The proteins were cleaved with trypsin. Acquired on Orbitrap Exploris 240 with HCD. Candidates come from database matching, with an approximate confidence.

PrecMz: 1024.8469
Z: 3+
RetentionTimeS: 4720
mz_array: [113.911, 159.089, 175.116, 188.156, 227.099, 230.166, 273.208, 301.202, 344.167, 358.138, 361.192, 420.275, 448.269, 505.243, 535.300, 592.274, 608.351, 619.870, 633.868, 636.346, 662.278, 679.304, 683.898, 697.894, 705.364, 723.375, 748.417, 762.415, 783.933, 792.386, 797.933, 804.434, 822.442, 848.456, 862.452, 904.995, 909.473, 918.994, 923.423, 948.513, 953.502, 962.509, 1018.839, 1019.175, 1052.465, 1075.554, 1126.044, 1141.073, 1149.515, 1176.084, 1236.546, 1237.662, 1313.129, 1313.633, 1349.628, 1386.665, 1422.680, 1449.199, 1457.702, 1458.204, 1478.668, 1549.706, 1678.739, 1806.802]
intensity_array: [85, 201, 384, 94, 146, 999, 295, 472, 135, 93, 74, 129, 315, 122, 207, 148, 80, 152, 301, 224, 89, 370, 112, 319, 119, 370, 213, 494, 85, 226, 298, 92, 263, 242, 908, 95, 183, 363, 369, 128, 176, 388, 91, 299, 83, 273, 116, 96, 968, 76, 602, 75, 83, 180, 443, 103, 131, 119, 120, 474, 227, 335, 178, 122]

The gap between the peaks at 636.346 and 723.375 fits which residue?
Taking the difference yields 87.029, in agreement with serine (S), residue mass 87.032.

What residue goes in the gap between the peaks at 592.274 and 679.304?
Delta = 87.030; match: serine (S) (residue mass 87.032).

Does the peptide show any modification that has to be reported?
Modified: yes (a TMT 6/10/11-plex tag on the N-terminus and a TMT 6/10/11-plex tag on K8).

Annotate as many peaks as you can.
175.116: y1 +R
361.192: y2 +W
505.243: y4 +GS
592.274: y5 +S
679.304: y6 +S
792.386: y7 +I
923.423: y8 +M
1052.465: y9 +E
1149.515: y10 +P
1236.546: y11 +S
1349.628: y12 +L
1478.668: y13 +E
1549.706: y14 +A
1678.739: y15 +E
1806.802: y16 +Q
1126.044: y18++ +SK(tmt)
1313.129: y22++
1386.665: y23++ +F
301.202: b1 +(tmt)-A
448.269: b2 +F
535.300: b3 +S
636.346: b4 +T
723.375: b5 +S
822.442: b6 +V
909.473: b7 +S
633.868: b8++ +K(tmt)
697.894: b9++ +Q
762.415: b10++ +E
797.933: b11++ +A
862.452: b12++ +E
918.994: b13++ +L
962.509: b14++ +S
1075.554: b16++ +PE
1141.073: b17++ +M
344.167: y2-NH3
662.278: y6-NH3
705.364: b5-H2O
804.434: b6-H2O
953.502: b14-H2O++
273.208: a1
420.275: a2
608.351: a4
1018.839: prec-H2O+++
1019.175: prec-NH3+++
227.099: int(PE)
358.138: int(PEM)
159.089: immonium W
230.166: tag ion
1313.633: y22++ isotope

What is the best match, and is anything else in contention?
(tmt)-AFSTSVSK(tmt)QEAELSPEMISSGSWR
Confidence: 99%

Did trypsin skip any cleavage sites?
Count: 1. Location: after K8.

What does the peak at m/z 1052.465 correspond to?
m/z 1052.465 is y9: the last 9 residues (EMISSGSWR), charge 1+.